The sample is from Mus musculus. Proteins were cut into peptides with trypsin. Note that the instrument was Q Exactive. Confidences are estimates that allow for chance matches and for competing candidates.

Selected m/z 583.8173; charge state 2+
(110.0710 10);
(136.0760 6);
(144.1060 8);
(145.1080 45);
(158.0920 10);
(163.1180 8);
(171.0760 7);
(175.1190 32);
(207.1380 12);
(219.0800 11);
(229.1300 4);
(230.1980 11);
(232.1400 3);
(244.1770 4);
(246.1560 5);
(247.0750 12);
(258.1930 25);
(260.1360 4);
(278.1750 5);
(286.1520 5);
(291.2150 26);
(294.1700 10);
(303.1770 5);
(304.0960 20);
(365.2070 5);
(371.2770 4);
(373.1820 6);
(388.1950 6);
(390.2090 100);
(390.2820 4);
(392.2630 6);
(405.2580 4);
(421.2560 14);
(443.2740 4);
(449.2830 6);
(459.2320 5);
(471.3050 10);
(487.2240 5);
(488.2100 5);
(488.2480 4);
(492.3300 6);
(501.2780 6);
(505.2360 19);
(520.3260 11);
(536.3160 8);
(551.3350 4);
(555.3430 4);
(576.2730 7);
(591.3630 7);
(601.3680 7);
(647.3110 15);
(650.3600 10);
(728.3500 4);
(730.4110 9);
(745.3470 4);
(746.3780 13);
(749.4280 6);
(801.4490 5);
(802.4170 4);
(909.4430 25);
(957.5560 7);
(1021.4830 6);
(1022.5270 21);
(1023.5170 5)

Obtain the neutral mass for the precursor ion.
That works out to 1165.620 Da: (m/z − 1.00728) × 2.

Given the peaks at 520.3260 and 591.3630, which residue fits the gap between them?
The distance between the peaks is 71.0370, which fits the residue mass of alanine (A), 71.0371.

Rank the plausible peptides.
(+144.10)-IYVAAN(+0.98)SGAR - 0.99

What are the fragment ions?
Imm-Y (136.0760) | cleaved tag (145.1080) | y1-NH3 (158.0920) | y1 (175.1190) | y2-NH3 (229.1300) | a1 (230.1980) | y2 (246.1560) | b1 (258.1930) | y3-NH3 (286.1520) | y3 (303.1770) | y4-NH3 (373.1820) | y4 (390.2090) | b2 (421.2560) | y5-H2O (487.2240) | y5-NH3 (488.2100) | a3 (492.3300) | y5 (505.2360) | b3 (520.3260) | y6 (576.2730) | b4 (591.3630) | y7 (647.3110) | y8 (746.3780) | y9 (909.4430)

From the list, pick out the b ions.
b1, b2, b3 and b4.

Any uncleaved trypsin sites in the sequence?
Zero missed sites.

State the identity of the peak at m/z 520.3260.
It is b3 at m/z 520.3260: the first 3 residues (IYV), charge 1+.